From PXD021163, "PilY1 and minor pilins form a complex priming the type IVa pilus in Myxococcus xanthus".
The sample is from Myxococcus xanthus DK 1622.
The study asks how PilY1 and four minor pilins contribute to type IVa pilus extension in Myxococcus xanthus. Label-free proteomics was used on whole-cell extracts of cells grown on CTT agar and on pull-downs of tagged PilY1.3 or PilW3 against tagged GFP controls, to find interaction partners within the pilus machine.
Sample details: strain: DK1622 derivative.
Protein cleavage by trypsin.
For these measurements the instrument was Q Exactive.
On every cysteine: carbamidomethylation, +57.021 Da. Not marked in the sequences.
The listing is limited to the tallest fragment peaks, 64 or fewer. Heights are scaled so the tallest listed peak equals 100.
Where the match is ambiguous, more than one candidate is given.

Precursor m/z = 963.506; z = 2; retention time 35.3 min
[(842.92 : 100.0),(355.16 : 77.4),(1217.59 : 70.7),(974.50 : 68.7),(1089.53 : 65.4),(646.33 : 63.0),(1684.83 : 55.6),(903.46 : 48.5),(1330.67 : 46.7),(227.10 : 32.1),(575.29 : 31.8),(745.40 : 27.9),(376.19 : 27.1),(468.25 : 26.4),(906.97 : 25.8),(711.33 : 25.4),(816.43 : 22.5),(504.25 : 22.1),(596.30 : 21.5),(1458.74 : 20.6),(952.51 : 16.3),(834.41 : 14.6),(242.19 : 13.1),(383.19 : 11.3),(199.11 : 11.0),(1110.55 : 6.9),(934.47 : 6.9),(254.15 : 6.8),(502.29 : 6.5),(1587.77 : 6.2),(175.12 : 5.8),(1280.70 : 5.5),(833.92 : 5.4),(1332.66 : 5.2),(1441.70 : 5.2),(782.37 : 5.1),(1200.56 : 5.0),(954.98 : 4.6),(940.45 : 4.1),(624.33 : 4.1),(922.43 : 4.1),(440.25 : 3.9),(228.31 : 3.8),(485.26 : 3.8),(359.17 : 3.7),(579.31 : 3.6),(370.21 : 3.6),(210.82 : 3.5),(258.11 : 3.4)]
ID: IKPEQLQDASAVAAQSNR
Confidence: almost certain
Modified residues: none
Theoretical neutral mass: 1924.9967 Da
Bonds covered: 16 of 17
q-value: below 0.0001
Source protein: Response regulator (MXAN_6627, Q1CXX8)
Protein positions: 304-321
Taxon: Myxococcus xanthus
Precursor neutral mass: 1924.997 Da
What each peak is: 175.12 = y1, 199.11 = PE-CO internal, 227.10 = PE internal, 242.19 = b2, 258.11 = EQ internal, 355.16 = PEQ internal, 359.17 = y3-NH3, 370.21 = QLQ internal, 376.19 = y3, 468.25 = PEQL internal, 504.25 = y4, 575.29 = y5, 596.30 = PEQLQ internal, 646.33 = y6, 711.33 = PEQLQD internal, 745.40 = y7, 816.43 = y8, 833.92 = y16-H2O++, 834.41 = y16-NH3++, 842.92 = y16++, 903.46 = y9, 906.97 = y17++, 952.51 = b8, 954.98 = precursor-NH3++, 974.50 = y10, 1089.53 = y11, 1200.56 = y12-NH3, 1217.59 = y12, 1330.67 = y13, 1441.70 = y14-NH3, 1458.74 = y14, 1587.77 = y15, 1684.83 = y16